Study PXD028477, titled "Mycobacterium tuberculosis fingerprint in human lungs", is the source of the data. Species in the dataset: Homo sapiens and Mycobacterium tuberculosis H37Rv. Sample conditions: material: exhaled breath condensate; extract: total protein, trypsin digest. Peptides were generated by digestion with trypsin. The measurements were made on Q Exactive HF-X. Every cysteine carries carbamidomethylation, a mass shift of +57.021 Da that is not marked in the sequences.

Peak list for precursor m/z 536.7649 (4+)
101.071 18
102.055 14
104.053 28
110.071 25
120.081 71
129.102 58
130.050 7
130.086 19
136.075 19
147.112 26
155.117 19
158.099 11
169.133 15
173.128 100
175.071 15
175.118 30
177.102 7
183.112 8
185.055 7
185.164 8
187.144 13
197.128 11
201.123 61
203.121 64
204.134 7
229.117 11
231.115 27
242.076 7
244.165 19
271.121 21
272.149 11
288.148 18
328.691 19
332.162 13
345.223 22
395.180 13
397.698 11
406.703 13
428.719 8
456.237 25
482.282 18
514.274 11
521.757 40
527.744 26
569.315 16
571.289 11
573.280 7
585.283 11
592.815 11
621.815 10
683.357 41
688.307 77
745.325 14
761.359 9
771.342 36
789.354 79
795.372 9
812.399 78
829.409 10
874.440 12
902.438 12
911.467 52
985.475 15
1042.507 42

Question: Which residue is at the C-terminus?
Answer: Arginine [R].

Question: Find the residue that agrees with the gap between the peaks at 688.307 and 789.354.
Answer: Observed 101.047, residue mass 101.048, matched to threonine (T).

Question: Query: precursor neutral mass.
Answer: The expression (m/z − 1.00728) × 4 evaluates to 2143.030 Da.

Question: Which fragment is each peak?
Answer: {"imm(E)": 102.055, "imm(M)": 104.053, "imm(H)": 110.071, "int(TV-CO)": 173.128, "y1": 175.118, "int(TV-H2O)": 183.112, "int(TV)": 201.123, "int(VM-CO)": 203.121, "int(VE)": 229.117, "int(VM)": 231.115, "b2-NH3": 271.121, "b2": 288.148, "int(TVM)": 332.162, "y3": 345.223, "b7++": 395.180, "y7-H2O++": 397.698, "y7++": 406.703, "y8++": 456.237, "y4": 482.282, "y9++": 521.757, "y5": 569.315, "y10++": 571.289, "b5": 573.280, "y11++": 621.815, "y6": 683.357, "b6": 688.307, "a7": 761.359, "b7-H2O": 771.342, "b7": 789.354, "y7-NH3": 795.372, "y7": 812.399, "a8": 874.440, "b8": 902.438, "y8": 911.467, "b18++": 985.475, "y9": 1042.507}

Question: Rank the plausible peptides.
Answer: MRPSTDTITVMVENSHGLR
Conf.: highly likely, 90%
Not ruled out: none found